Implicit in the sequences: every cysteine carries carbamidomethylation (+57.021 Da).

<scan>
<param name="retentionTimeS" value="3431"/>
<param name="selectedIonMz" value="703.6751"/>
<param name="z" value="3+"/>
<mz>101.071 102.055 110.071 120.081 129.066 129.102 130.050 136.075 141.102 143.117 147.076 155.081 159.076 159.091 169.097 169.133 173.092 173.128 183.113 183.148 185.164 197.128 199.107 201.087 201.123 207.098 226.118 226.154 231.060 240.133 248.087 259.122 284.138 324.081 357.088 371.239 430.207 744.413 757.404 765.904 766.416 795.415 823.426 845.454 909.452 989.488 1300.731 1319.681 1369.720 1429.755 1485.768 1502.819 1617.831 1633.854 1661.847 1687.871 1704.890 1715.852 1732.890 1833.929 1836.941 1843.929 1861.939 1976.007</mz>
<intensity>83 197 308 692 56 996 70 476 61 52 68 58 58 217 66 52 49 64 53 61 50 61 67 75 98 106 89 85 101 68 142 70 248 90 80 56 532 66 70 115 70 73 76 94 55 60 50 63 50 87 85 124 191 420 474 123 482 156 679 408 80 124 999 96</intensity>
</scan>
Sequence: RVLNFNTWIRETMAEND
Reliability: strong
Modifications: none
Molecular formula: C91H141N27O29S
Monoisotopic mass: 2108.0109 Da
Explained intensity: 51%
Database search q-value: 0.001
Source protein: Kallikrein-1 (Klk1, P15947)
Location: 245-261
Taxon: Mus musculus
Peaks accounted for: b15 1861.939; b2-NH3²⁺ 120.081; b14 1732.890; a14 1704.890; b13 1661.847; a13 1633.854; a15 1833.929; imm. W 159.091; imm. E 102.055; b14-NH3 1715.852; y2 248.087; b15-H2O 1843.929; b12²⁺ 765.904; y2-NH3 231.060; b16 1976.007; b7 845.454; b11 1429.755; b12-NH3²⁺ 757.404; b6 744.413; b10 1300.731

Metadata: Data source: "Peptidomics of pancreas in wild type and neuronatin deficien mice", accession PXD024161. The sample was obtained from Mus musculus. Conditions of this sample: material: pancreas; extract: peptides, guanidine HCl extraction and solid phase extraction, reduced and alkylated. There was no protease digestion in this experiment. Instrument: Q Exactive.